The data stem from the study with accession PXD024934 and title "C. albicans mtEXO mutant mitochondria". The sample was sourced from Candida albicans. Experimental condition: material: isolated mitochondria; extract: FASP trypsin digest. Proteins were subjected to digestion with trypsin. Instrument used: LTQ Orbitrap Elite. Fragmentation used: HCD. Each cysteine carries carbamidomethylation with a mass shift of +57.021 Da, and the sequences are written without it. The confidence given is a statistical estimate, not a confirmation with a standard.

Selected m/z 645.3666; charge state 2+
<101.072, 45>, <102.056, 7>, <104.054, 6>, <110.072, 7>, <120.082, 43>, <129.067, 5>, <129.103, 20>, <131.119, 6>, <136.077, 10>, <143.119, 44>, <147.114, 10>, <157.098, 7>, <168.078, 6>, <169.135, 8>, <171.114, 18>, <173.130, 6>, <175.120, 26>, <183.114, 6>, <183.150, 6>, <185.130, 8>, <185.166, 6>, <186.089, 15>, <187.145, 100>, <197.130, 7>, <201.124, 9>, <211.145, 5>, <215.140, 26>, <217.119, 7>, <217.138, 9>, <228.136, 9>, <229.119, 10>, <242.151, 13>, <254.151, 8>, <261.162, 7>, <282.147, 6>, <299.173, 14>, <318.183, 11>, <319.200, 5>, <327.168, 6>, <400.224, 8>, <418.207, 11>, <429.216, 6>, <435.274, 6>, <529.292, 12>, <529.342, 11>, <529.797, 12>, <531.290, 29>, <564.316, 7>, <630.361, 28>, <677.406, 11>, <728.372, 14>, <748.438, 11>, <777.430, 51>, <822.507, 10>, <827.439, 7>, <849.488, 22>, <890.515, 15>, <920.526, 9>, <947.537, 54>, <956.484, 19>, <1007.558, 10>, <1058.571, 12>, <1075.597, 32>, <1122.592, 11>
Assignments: 101.072 imm. Q | 102.056 imm. E | 120.082 imm. F | 143.119 int(GL-28) | 171.114 int(GL) | 175.120 y_1 | 186.089 int(QG) | 187.145 a_2 | 197.130 b_2-18 | 215.140 b_2 | 228.136 int(LN) | 242.151 int(LQ) | 261.162 int(LF) | 299.173 int(LQG) | 318.183 int(GLF) | 400.224 b_4 | 418.207 y_3 | 529.292 y_9-18^2 | 529.797 y_9-18^2 13C | 531.290 y_4 | 630.361 y_5 | 777.430 y_6 | 890.515 y_7 | 947.537 y_8 | 1058.571 y_9-17 | 1075.597 y_9
Sequences that fit:
1. TLQGLFVLNER, 99%
Modifications: none | Monoisotopic mass: 1288.7139 Da | Mass error: +3.7 ppm | Intensity explained: 66% | Bonds covered: 8 of 10 | From protein: Phosphatidylserine decarboxylase proenzyme 1, mitochondrial (PSD1, Q5ABC5) | Residues: 430-440 | Species: Candida albicans